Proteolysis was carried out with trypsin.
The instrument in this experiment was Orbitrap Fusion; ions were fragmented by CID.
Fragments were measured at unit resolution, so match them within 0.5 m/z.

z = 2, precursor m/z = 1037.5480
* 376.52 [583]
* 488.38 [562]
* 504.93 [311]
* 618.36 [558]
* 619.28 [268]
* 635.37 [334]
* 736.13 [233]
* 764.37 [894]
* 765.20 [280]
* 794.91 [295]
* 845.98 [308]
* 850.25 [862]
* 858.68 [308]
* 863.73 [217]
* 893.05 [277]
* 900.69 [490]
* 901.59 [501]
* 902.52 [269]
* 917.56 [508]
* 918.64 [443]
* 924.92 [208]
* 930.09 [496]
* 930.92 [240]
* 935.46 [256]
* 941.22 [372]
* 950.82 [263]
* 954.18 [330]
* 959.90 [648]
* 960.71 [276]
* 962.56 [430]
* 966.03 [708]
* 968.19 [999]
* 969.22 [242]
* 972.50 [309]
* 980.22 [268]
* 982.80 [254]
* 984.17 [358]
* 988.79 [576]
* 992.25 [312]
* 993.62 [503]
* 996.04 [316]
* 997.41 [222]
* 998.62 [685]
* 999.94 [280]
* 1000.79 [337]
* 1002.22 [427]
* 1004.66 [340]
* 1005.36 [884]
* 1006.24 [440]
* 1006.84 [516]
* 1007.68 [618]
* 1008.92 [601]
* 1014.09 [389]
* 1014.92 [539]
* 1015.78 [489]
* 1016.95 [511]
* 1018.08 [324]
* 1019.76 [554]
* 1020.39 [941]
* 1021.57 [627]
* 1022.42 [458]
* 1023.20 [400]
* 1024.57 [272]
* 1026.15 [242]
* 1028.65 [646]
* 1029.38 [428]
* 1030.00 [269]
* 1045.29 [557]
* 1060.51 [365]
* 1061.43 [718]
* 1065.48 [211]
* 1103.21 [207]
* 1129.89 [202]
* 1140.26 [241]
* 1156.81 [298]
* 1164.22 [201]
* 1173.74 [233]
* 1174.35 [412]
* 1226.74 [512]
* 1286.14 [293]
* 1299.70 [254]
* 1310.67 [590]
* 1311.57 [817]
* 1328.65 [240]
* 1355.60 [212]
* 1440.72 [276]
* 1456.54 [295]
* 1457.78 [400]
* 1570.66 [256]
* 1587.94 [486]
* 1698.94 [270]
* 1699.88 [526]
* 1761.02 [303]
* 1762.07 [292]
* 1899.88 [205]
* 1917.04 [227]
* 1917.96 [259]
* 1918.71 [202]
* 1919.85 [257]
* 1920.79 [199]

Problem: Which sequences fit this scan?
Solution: [+229.1629]-EEFEHQQK[+42.0106]ELEK[+229.1629]
Conf.: 0.99

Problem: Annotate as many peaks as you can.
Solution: b2 488.38, y3 618.36, y3 iso1 619.28, b3 635.37, b4 764.37, b4 iso1 765.20, y11(2+) 858.68, b5 901.59, b5 iso1 902.52, y5 917.56, p-H2O(2+) 1028.65, b6 1029.38, y6 1045.29, y7 1173.74, y8 1310.67, b9 1456.54, b11 1698.94